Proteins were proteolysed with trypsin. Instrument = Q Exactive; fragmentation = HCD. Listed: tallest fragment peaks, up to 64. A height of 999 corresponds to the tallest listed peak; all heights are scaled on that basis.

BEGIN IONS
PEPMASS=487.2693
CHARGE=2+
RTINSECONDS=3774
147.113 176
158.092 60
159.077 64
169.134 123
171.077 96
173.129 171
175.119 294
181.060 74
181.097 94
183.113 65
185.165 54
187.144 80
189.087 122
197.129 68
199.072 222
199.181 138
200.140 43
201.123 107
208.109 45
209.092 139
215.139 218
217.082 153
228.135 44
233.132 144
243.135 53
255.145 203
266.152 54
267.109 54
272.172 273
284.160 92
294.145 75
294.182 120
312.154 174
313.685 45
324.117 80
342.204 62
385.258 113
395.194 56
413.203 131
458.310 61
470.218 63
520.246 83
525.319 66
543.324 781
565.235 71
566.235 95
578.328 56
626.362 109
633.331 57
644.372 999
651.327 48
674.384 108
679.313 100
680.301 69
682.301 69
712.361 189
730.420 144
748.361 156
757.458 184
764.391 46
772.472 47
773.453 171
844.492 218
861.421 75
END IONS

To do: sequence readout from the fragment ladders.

The precursor sits at m/z 487.2693 with charge 2+, so the neutral mass is 972.524 Da.

With water plus a proton (19.018) as the starting point, the y ladder from the C-terminus reads:
y1 175.119: +156.101 = R
y2 272.172: +97.053 = P
y3 385.258: +113.086 = L/I
y5 543.324: +158.066 = a gap consistent with A + S, or G + T
y6 644.372: +101.048 = T
y7 757.458: +113.086 = L/I
y8 844.492: +87.034 = S
Subtract the last y ion from the whole peptide (MH+): 129.04 = E

These singly charged ions give only part of the sequence: ESLT<gap 158.066>LPR. Mass does not tell L from I, so L stands for either.

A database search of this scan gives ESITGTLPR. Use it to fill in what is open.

GT weighs 158.069, for the gap of 158.066.
Total: 972.524 Da calculated, 972.524 Da from the precursor.

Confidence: very strong, 99%
Fragment annotation: 158.092 (y1-NH3); 159.077 (internal-TG); 173.129 (internal-SI-CO); 175.119 (y1); 183.113 (internal-SI-H2O); 187.144 (internal-IT-CO); 189.087 (a2); 197.129 (internal-IT-H2O); 199.072 (b2-H2O); 201.123 (internal-SI); 215.139 (internal-IT); 217.082 (b2); 255.145 (y2-NH3); 272.172 (y2); 312.154 (b3-H2O); 313.685 (y6-H2O(2+)); 385.258 (y3); 413.203 (b4-H2O); 525.319 (y5-H2O); 543.324 (y5); 626.362 (y6-H2O); 644.372 (y6); 757.458 (y7); 844.492 (y8)